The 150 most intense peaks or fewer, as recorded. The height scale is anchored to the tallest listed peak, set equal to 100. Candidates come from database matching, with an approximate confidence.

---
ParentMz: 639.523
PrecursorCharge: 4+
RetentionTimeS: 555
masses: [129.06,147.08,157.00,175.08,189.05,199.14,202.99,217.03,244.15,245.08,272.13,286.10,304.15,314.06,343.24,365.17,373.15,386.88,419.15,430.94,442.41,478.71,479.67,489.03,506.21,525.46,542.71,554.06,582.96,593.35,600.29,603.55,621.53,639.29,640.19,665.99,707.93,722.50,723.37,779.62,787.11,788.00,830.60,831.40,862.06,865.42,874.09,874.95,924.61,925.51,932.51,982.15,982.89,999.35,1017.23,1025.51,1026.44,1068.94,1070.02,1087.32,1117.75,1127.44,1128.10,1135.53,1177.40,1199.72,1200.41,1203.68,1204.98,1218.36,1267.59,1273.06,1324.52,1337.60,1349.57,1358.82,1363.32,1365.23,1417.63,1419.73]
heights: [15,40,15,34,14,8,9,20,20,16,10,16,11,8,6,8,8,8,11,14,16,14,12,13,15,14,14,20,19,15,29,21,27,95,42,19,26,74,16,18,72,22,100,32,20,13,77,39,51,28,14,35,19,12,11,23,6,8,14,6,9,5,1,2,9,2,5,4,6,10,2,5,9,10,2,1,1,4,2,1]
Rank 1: SSEDSSDTSSEDEEDAKRPQMPK
P(correct): 0.99
Modified residues: none
Calculated mass: 2554.0613 Da
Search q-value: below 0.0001
Protein's organism: Mus musculus
Order not fixed by the main ion series: D12-R18, P19-M21
Interpreted peaks: y_1 147.08 | y_2 244.15 | y_5 600.29 | y_12++ 722.50 | y_13++ 787.11 | y_14++ 830.60 | y_14+++ 554.06 | y_15++ 874.09 | y_15+++ 582.96 | y_16++ 924.61 | y_17++ 982.15 | y_18++ 1025.51 | y_19++ 1068.94 | b_2 175.08 | b_3 304.15 | b_4 419.15 | b_5 506.21 | b_22++ 1204.98 | y_1-H2O 129.06 | b_2-H2O 157.00 | b_3-H2O 286.10

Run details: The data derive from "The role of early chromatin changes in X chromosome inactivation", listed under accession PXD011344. The specimen is from Mus musculus. Recorded for this sample: strain: TX1072 female embryonic stem cell line or derived clone; material: embryonic stem cell nuclear extract; extract: anti-FLAG immunoprecipitation, on-bead digest. The protease used was trypsin. Data were collected with HCD fragmentation on Orbitrap Fusion. Fragment m/z values are accurate only to about 0.5.